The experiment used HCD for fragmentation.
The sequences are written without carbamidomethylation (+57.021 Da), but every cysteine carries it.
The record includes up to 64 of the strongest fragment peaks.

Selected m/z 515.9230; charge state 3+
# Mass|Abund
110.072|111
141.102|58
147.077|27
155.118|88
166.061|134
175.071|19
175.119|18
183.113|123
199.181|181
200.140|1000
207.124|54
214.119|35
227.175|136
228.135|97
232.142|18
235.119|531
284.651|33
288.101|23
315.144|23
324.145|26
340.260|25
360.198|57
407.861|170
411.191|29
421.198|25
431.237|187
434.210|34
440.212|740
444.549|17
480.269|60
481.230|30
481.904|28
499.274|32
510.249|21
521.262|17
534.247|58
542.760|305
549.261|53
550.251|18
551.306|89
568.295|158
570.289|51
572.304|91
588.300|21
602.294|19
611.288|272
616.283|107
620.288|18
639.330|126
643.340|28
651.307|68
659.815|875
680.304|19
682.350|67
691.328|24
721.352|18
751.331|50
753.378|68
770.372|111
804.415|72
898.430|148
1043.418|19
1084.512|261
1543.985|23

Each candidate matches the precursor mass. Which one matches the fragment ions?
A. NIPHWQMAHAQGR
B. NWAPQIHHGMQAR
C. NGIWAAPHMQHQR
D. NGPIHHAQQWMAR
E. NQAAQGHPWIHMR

Answer: A
Count of matched b and y ions: 14 for A, 2 for B, 3 for C, 3 for D and 1 for E.

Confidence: near certain, 99%
Assigned peaks:
* 110.072 = immonium H
* 175.119 = y1
* 200.140 = a2
* 207.124 = internal-PH-28
* 228.135 = b2
* 232.142 = y2
* 235.119 = internal-PH
* 284.651 = y5(2+)
* 315.144 = internal-WQ
* 324.145 = internal-HW
* 360.198 = y3
* 407.861 = y10(3+)
* 421.198 = internal-PHW
* 431.237 = y4
* 440.212 = y11(3+)
* 510.249 = parent-17(3+)
* 534.247 = y9-17(2+)
* 542.760 = y9(2+)
* 549.261 = b9-18(2+)
* 568.295 = y5
* 611.288 = y10(2+)
* 639.330 = y6
* 651.307 = y11-17(2+)
* 659.815 = y11(2+)
* 751.331 = internal-PHWQMA
* 770.372 = y7
* 898.430 = y8
* 1084.512 = y9